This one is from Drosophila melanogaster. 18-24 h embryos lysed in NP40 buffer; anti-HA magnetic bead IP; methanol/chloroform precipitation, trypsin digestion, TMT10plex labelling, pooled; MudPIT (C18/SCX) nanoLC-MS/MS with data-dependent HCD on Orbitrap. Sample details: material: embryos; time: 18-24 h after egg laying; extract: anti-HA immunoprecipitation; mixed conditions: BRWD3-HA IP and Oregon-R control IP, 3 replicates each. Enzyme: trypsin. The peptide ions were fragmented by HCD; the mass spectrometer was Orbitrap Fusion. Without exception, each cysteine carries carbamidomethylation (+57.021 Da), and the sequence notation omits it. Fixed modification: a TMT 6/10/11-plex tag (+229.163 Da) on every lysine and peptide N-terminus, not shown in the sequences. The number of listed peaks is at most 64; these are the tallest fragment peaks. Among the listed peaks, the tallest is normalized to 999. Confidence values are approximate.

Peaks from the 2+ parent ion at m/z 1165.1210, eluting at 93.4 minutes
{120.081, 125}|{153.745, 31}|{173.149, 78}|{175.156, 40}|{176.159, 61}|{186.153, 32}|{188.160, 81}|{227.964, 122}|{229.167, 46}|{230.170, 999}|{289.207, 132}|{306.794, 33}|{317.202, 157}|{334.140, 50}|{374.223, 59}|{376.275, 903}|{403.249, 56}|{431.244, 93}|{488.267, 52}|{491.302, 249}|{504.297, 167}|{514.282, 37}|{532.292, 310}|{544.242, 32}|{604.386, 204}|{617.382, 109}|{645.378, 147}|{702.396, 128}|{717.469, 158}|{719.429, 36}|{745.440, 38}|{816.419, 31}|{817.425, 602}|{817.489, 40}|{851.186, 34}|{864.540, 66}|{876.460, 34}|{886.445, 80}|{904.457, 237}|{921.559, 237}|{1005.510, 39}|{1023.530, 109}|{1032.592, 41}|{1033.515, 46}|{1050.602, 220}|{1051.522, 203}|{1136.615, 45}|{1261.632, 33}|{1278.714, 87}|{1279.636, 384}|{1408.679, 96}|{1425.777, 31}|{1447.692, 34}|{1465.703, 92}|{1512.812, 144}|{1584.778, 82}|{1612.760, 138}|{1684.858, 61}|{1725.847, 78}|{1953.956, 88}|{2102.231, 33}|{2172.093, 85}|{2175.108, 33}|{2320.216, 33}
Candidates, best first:
  SGGTLGDSFLDEGFLLDK (prob. 0.99)
Mods: only the fixed ones; Formula: C99[13C]8H167N21[15N]2O34; Calculated mass: 2328.2255 Da; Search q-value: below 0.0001; Neutral mass: 2328.227 Da; Order not shown by the fragments: L10-D11
Peak labels:
  376.275 y1+
  491.302 y2+
  604.386 y3+
  717.469 y4+
  864.540 y5+
  921.559 y6+
  1050.602 y7+
  1278.714 y9+
  1425.777 y10+
  1512.812 y11+
  1684.858 y13+
  317.202 b1+
  374.223 b2+
  431.244 b3+
  532.292 b4+
  645.378 b5+
  702.396 b6+
  817.425 b7+
  904.457 b8+
  1051.522 b9+
  1279.636 b11+
  1408.679 b12+
  1465.703 b13+
  1612.760 b14+
  1725.847 b15+
  1953.956 b17+
  1032.592 y7-H2O+
  514.282 b4-H2O+
  886.445 b8-H2O+
  1033.515 b9-H2O+
  1261.632 b11-H2O+
  1447.692 b13-H2O+
  289.207 a1+
  403.249 a3+
  504.297 a4+
  617.382 a5+
  876.460 a8+
  1023.530 a9+
  1584.778 a14+
  334.140 int. EGF
  120.081 immonium F
  230.170 whole tag